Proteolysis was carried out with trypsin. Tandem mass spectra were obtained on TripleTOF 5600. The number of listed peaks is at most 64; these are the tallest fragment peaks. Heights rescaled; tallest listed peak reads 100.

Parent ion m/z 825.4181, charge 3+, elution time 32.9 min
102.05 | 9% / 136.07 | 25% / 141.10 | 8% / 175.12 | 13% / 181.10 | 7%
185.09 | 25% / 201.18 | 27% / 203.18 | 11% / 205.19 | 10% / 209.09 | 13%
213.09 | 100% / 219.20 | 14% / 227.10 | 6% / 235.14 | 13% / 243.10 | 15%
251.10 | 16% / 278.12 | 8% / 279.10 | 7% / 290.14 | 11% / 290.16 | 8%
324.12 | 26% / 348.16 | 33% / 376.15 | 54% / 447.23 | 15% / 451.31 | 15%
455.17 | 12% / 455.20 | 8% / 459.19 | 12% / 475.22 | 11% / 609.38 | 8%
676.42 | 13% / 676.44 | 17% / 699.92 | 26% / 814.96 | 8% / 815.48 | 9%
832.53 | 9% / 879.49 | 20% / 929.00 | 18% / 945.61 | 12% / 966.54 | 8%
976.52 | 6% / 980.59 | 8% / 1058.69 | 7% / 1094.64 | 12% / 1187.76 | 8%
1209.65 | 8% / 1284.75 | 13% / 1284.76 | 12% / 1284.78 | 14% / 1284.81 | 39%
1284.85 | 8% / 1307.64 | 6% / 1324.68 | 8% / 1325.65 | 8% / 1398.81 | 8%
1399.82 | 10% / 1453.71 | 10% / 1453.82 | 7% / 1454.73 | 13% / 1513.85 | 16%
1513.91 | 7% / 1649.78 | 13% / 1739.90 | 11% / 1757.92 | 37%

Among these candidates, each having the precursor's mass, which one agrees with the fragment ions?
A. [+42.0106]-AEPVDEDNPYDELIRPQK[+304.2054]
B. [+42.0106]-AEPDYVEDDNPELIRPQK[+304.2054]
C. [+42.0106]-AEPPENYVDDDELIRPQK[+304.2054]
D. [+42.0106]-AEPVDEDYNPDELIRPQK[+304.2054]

The peptide is [+42.0106]-AEPDYVEDDNPELIRPQK[+304.2054] (B). The counts of b and y ions that match are 7 for A, 16 for B, 7 for C and 9 for D.

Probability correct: 99%
Interpreted peaks: 102.05 = immonium E, 136.07 = immonium Y, 243.10 = b2, 451.31 = y1, 455.17 = b4, 475.22 = internal PDYV, 676.42 = y3, 699.92 = y9++, 814.96 = y11++, 832.53 = y4, 879.49 = y12++, 929.00 = y13++, 945.61 = y5, 1058.69 = y6, 1187.76 = y7, 1284.78 = y8, 1398.81 = y9, 1399.82 = y9 isotope, 1513.85 = y10, 1739.90 = y12-H2O, 1757.92 = y12